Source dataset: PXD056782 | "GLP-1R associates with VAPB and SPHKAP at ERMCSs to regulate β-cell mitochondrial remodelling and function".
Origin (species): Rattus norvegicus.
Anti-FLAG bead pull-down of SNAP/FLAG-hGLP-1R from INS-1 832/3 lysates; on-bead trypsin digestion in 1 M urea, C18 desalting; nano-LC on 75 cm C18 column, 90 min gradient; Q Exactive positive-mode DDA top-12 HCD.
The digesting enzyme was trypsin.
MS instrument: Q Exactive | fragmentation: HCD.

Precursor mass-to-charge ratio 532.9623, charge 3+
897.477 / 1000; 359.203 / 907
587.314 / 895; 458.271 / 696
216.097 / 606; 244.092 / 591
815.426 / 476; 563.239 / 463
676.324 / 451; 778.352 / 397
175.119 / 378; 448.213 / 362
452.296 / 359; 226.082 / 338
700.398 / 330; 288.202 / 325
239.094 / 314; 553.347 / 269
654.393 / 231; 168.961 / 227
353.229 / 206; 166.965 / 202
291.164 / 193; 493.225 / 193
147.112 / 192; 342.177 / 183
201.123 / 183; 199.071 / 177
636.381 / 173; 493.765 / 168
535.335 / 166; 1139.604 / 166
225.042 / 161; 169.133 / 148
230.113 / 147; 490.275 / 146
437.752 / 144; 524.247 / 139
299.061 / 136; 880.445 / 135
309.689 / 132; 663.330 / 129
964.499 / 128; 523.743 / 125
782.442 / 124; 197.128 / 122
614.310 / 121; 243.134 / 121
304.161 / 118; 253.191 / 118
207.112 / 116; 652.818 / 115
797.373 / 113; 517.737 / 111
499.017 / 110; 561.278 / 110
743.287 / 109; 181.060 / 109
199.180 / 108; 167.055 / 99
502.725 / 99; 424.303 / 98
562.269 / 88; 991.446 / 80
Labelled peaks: 169.133 -> int(PV-CO), 175.119 -> y1, 197.128 -> int(PV), 201.123 -> int(VT), 216.097 -> int(QD-CO), 230.113 -> int(TQ), 243.134 -> int(LE), 244.092 -> int(QD), 342.177 -> y3-NH3, 353.229 -> b3, 359.203 -> y3, 424.303 -> a4, 452.296 -> b4, 458.271 -> y4, 535.335 -> b5-H2O, 553.347 -> b5, 587.314 -> y5, 614.310 -> y11-NH3(2+), 636.381 -> b6-H2O, 654.393 -> b6, 700.398 -> y6, 815.426 -> y7, 880.445 -> b8-NH3, 897.477 -> b8, 1139.604 -> b10
Possible identities:
#1 RPVVTTQDLEVPSR (prob. 99%)
PTMs: none | Molecular formula: C68H117N21O23 | Monoisotopic mass: 1595.8631 Da | Error: +1.2 ppm | Intensity explained: 56% | Backbone bonds with an ion: 10 of 13 | Species: Rattus norvegicus